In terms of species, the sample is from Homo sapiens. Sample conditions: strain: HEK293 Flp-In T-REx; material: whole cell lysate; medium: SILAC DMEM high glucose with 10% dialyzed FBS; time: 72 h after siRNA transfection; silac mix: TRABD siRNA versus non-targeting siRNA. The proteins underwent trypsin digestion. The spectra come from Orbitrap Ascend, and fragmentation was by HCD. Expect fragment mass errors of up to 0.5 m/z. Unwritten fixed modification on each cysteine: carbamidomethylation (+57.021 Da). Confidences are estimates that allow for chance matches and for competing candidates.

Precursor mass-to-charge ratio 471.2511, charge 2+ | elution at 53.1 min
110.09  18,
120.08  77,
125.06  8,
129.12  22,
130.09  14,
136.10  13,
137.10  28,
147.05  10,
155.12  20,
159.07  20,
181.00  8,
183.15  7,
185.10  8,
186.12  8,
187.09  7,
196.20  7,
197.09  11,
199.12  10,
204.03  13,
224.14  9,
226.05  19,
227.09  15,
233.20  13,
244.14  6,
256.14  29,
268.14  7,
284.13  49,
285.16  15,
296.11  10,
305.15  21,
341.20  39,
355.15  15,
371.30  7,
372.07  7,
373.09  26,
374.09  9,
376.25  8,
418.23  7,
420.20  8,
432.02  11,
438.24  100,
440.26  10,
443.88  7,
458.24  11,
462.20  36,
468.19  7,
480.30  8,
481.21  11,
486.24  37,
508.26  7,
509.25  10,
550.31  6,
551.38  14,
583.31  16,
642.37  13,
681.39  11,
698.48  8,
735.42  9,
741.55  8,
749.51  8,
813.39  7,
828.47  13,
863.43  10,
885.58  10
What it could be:
1. QDFLPWK[Label:13C(6)15N(2)] - 99%
PTMs: a heavy SILAC label on K7 | Molecular formula: C40[13C]6H64N8[15N]2O11 | Theoretical neutral mass: 940.4898 Da | Cleavages seen: 6 of 6 | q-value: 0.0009 | Stretches of unproven order: none
Peak identities:
438.24,y3
120.08,imm. F
341.20,y2
486.24,b4-H2O
462.20,precursor-H2O++
137.10,y1-H2O
373.09,b3-H2O
155.12,y1
159.07,imm. W
226.05,b2-H2O
583.31,b5-H2O
551.38,y4
681.39,y5-NH3
698.48,y5
420.20,y3-H2O
813.39,y6
244.14,b2